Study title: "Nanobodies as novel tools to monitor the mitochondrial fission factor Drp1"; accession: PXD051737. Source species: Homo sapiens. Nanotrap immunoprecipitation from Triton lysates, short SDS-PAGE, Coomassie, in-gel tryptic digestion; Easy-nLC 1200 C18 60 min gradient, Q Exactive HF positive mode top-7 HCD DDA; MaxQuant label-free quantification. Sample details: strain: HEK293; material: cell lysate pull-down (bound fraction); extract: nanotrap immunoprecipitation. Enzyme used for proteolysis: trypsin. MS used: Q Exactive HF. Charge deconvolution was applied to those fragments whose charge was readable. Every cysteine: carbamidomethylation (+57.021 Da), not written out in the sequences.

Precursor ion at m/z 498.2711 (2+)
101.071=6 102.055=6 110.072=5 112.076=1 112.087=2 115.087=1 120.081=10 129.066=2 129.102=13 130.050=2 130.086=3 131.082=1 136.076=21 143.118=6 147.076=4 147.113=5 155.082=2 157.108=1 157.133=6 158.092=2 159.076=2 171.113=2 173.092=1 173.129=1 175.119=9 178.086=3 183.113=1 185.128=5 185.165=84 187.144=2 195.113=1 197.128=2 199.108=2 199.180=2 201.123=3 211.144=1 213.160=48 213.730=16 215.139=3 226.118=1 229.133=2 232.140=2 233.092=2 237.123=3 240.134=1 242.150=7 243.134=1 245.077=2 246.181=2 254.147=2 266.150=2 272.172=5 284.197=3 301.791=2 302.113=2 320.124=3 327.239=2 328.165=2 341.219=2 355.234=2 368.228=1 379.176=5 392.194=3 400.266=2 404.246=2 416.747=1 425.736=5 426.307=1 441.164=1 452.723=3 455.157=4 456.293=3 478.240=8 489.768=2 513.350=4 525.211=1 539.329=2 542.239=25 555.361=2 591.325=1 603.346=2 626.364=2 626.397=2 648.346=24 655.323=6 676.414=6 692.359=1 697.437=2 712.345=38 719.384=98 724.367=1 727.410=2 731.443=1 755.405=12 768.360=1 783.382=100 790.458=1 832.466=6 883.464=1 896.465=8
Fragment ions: y1 +R (175.119), y2 +G (232.140), y3 +M[+15.9949] (379.176), y4 +Y (542.239), y5 +L (655.323), y5^2 (328.165), y6 +G (712.345), y7 +A (783.382), y7^2 (392.194), y8 +L (896.465), b2 +VL (213.160), b3 +A (284.197), b4 +G (341.219), y1-18 (157.108), y1-17 (158.092), y4-64 (478.240), y4-17 (525.211), y5-64 (591.325), y6-64 (648.346), y7-64 (719.384), y8-64 (832.466), a2 (185.165), internal AG-28 (101.071), internal AG (129.066), internal GL-28 (143.118), internal LA-28 (157.133), internal GL (171.113), internal LA (185.128), internal LAG (242.150), internal LAGL (355.234), immonium R-17 (112.087), immonium Y (136.076)
Peptide call: VLAGLYM[+15.9949]GR
Match confidence: 99%
Calculated monoisotopic mass: 994.5270 Da | Error: +0.7 ppm | Intensity explained: 73% | Backbone bonds with an ion: 8 of 8 | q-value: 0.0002 | From protein: Stalled ribosome sensor GCN1 (GCN1, Q92616) | Precursor neutral mass: 994.528 Da